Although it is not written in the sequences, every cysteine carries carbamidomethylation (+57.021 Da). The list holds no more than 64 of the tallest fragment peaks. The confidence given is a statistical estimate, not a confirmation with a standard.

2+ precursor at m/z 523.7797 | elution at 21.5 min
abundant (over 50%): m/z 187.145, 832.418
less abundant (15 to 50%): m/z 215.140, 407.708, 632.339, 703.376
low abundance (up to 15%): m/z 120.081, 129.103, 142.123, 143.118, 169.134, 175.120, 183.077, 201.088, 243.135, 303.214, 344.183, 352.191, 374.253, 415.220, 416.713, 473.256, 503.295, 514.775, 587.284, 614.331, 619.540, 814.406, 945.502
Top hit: TLEAEEAKR
Reliability: near certain
Next best: none close
Modified residues: none
Theoretical neutral mass: 1045.5404 Da
Backbone bonds with an ion: 8 of 8
Residues whose order the peaks leave open: none
Fragment assignments: 187.145: a2; 832.418: y7; 703.376: y6; 215.140: b2; 632.339: y5; 407.708: y7-H2O²⁺; 814.406: y7-H2O; 503.295: y4; 175.120: y1; 416.713: y7²⁺; 344.183: b3; 374.253: y3; 473.256: y8²⁺; 352.191: y6²⁺; 945.502: y8; 243.135: internal-LE; 514.775: parent-H2O²⁺; 614.331: y5-H2O; 415.220: b4; 201.088: internal-EA; 183.077: internal-EA-H2O; 303.214: y2

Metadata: In terms of species, the sample is from Homo sapiens. Fragmentation by HCD.